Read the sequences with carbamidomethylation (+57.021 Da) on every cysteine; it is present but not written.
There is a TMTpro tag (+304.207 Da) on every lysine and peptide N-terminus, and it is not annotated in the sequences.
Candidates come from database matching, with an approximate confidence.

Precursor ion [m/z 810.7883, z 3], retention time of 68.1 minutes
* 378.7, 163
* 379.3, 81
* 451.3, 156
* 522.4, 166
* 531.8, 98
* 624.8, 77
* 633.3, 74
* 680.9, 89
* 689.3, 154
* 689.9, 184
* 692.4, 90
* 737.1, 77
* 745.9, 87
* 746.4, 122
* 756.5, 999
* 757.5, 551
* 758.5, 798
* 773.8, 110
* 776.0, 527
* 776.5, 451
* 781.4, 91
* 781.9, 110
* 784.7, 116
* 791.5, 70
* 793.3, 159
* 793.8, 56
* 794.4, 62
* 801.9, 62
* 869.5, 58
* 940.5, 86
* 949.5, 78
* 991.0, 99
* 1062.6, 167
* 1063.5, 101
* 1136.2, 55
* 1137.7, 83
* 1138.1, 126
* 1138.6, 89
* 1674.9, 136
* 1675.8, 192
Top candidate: EAQGTTGLGEEIAIPHAK
Estimated probability: 0.99
Mods: only the fixed ones; Calculated mass: 2429.3411 Da; Intensity explained: 49%; Taxon: Streptomyces formicae; Observed mass: 2429.343 Da
Peak assignments:
* 378.7, 163 y(4)^2
* 379.3, 81 none
* 451.3, 156 y(1)
* 522.4, 166 y(2)
* 531.8, 98 b(8)^2
* 624.8, 77 b(10)^2
* 633.3, 74 b(3)
* 680.9, 89 none
* 689.3, 154 b(11)^2
* 689.9, 184 none
* 692.4, 90 none
* 737.1, 77 b(12)-H2O^2
* 745.9, 87 b(12)^2
* 746.4, 122 none
* 756.5, 999 y(4)
* 757.5, 551 y(4) 13C
* 758.5, 798 none
* 773.8, 110 none
* 776.0, 527 none
* 776.5, 451 none
* 781.4, 91 b(13)^2
* 781.9, 110 none
* 784.7, 116 none
* 791.5, 70 b(5)
* 793.3, 159 none
* 793.8, 56 none
* 794.4, 62 none
* 801.9, 62 none
* 869.5, 58 y(5)
* 940.5, 86 y(6)
* 949.5, 78 b(7)
* 991.0, 99 b(17)^2
* 1062.6, 167 b(8)
* 1063.5, 101 b(8) 13C
* 1136.2, 55 none
* 1137.7, 83 none
* 1138.1, 126 none
* 1138.6, 89 none
* 1674.9, 136 b(14)
* 1675.8, 192 none

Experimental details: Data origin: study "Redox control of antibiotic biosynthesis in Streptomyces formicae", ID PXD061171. The analysed material came from Streptomyces formicae. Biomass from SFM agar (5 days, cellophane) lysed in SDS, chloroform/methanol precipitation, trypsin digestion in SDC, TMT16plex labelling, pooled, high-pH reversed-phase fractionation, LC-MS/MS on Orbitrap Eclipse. The sample: material: whole-cell biomass; medium: SFM agar; time: 5 days growth. Proteins were cut into peptides with trypsin. Instrument and fragmentation method: Orbitrap Eclipse, CID. Fragment m/z values are accurate only to about 0.5.